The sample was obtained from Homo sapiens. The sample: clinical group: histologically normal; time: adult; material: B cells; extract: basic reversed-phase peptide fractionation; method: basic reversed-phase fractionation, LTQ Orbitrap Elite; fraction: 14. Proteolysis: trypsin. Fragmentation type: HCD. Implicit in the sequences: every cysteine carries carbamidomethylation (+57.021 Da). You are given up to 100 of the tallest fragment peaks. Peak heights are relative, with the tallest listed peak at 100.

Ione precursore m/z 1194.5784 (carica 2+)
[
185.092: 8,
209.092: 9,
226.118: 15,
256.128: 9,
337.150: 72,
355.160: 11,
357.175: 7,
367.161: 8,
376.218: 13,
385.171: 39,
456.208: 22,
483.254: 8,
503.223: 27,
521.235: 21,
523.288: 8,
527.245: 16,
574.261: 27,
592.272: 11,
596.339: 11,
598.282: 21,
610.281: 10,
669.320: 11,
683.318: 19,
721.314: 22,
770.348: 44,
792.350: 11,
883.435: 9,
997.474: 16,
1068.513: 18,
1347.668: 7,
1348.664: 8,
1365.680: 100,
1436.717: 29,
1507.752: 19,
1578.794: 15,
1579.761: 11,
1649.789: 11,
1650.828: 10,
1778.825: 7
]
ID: EPQPSAEAAAAPSLANISCFTQK
Estimated confidence: 99%
Not ruled out: none
Modified residues: only the fixed ones
Chemical formula: C102H162N28O36S
Mass error: -0.2 ppm
Matched intensity: 81%
Bonds covered: 13 of 22
Source protein: WD repeat- and FYVE domain-containing protein 4 (WDFY4, Q6ZS81)
Precursor neutral mass: 2387.142 Da
Order taken from the database: E1-Q3, P4-A6, E7-A8, P12-L14, T21-K23
Labelled peaks: PS internal = 185.092, b2-H2O = 209.092, PQ internal = 226.118, PSA internal = 256.128, b3-H2O = 337.150, b3 = 355.160, y3 = 376.218, PSAE internal = 385.171, PSAEA internal = 456.208, PSLAN internal = 483.254, b5-H2O = 521.235, y4 = 523.288, PSAEAA internal = 527.245, b6-H2O = 592.272, PSLANI internal = 596.339, b6 = 610.281, y5 = 683.318, b7-H2O = 721.314, y6 = 770.348, b8-H2O = 792.350, y7 = 883.435, y8 = 997.474, y9 = 1068.513, y12-H2O = 1347.668, y12-NH3 = 1348.664, y12 = 1365.680, y13 = 1436.717, y14 = 1507.752, y15 = 1578.794